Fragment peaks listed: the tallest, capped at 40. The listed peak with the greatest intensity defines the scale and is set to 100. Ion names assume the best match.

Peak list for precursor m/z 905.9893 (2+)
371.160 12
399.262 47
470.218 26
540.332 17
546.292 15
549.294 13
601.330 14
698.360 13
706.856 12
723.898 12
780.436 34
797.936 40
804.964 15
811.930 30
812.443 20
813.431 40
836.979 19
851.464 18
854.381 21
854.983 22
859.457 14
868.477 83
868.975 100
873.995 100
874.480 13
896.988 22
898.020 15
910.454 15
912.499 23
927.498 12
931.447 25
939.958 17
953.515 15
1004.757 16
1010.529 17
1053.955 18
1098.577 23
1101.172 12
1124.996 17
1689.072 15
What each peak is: 399.262 = y(4), 546.292 = y(5) +M[+15.9949], 859.457 = y(8) +GQK, 549.294 = y(10)++ +HT, 601.330 = b(6), 851.464 = b(8) +LH, 706.856 = b(13)++, 811.930 = b(15)++ +PL, 868.477 = b(16)++ +I, 371.160 = b(4)-H2O, 470.218 = b(5)-H2O, 698.360 = b(13)-NH3++, 873.995 = p-CH4SO++, 896.988 = p-H2O++, 868.975 = b(16)++ isotope
Best match: [+42.0106]-TASSVLLHTGQKM[+15.9949]PLIG
ID confidence: 0.99
Elemental formula: C79H135N21O25S
Calculated monoisotopic mass: 1809.9659 Da
Intensity explained: 51%
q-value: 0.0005
Residues the ladder does not order: T1-L6, G10-K12, P14-L15

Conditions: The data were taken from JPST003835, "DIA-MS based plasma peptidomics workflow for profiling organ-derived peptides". The sample material stems from Mus musculus. Sample conditions: material: liver; extract: endogenous peptide extract. Protease treatment was omitted before the peptides were measured. Which instrument? timsTOF HT.